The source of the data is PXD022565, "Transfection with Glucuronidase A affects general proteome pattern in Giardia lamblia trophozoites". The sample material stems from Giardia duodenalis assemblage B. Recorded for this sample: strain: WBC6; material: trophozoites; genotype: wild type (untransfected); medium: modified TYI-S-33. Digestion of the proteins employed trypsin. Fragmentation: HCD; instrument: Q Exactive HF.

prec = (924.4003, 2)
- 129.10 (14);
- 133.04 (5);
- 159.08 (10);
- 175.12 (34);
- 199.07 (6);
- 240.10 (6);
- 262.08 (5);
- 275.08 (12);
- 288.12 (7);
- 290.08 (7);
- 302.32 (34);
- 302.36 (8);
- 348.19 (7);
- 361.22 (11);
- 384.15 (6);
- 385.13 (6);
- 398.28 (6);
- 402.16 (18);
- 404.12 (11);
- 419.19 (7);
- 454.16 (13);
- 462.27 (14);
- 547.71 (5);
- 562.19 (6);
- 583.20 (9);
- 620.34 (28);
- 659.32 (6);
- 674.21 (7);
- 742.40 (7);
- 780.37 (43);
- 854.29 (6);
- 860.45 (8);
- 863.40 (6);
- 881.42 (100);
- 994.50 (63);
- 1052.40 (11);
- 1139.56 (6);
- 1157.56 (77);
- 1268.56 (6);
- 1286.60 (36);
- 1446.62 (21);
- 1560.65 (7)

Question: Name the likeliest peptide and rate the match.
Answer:
1. TGENC(cam)EYLTC(cam)GTTSVR, near certain

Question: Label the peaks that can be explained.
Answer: 175.12 is y1 +R, 361.22 is y3 +SV, 462.27 is y4 +T, 620.34 is y6 +GT, 780.37 is y7 +C(cam), 881.42 is y8 +T, 994.50 is y9 +L, 1157.56 is y10 +Y, 1286.60 is y11 +E, 1446.62 is y12 +C(cam), 159.08 is b2 +TG, 288.12 is b3 +E, 402.16 is b4 +N, 562.19 is b5 +C(cam), 854.29 is b7 +EY, 863.40 is y8-H2O, 1139.56 is y10-H2O, 384.15 is b4-H2O, 385.13 is b4-NH3, 674.21 is b6-NH3, 262.08 is internal TC(cam), 275.08 is internal NC(cam), 290.08 is internal C(cam)E, 404.12 is internal ENC(cam), 133.04 is Imm-C(cam)

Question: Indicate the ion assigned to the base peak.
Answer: The signal at m/z 881.42 is annotated y8: the last 8 residues (TCGTTSVR), charge 1+.